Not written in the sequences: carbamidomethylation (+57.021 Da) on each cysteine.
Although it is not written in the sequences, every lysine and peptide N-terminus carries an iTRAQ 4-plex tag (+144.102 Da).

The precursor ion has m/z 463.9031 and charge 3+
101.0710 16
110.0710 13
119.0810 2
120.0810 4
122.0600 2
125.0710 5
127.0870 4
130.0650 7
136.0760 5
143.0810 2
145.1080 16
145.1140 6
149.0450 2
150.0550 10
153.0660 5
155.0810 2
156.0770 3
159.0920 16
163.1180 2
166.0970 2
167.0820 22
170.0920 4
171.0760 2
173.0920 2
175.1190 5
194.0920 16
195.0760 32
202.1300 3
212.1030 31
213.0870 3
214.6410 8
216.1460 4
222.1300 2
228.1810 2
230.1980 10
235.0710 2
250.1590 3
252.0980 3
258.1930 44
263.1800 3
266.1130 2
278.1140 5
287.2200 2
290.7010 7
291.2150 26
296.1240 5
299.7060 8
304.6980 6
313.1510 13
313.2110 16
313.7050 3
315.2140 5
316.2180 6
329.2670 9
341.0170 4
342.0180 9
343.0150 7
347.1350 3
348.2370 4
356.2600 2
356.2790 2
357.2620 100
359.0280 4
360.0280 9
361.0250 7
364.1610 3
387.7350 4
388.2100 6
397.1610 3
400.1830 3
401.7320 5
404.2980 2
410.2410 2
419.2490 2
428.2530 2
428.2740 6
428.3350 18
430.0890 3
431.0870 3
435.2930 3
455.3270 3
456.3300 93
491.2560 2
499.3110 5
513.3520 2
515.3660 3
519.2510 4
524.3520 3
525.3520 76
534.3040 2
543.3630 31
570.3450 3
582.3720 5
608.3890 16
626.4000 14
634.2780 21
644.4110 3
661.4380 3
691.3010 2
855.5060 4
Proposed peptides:
- GWMDWAAHK - probable
PTMs: only the fixed ones
Calculated monoisotopic mass: 1388.6903 Da
Mass error: -2.0 ppm
Matched intensity: 14%
Residues the ladder does not order: none
Peak identities:
- 291.22: y1
- 428.27: y2
- 214.64: y2++
- 499.31: y3
- 250.16: y3++
- 570.35: y4
- 202.13: b1
- 388.21: b2
- 519.25: b3
- 634.28: b4
- 491.26: a3
- 110.07: immonium H
- 159.09: immonium W
- 145.11: whole tag

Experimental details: Sample origin: Mus musculus. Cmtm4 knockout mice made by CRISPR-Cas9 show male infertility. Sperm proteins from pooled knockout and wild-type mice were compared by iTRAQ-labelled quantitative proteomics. Recorded for this sample: material: sperm; itraq mix: Cmtm4 knockout and wild type. Protein cleavage by trypsin. Source instrument: Q Exactive.